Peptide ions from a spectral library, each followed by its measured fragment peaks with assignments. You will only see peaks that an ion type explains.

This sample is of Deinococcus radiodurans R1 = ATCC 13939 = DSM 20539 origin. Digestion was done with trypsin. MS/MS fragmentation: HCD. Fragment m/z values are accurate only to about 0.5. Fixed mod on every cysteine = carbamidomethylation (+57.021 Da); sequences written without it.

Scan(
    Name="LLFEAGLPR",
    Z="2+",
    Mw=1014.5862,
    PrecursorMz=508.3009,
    mz=[120.10, 157.22, 199.22, 227.22, 272.25, 442.36, 443.23, 452.19, 513.46, 642.49, 789.57],
    intensity=[56, 14, 68, 43, 27, 53, 12, 10, 49, 46, 100],
    assignment=["imm. F", "y1-H2O", "a2", "b2", "y2", "y4", "y4 isotope", "y8^2+", "y5", "y6", "y7"]
)
Certainty: 0.98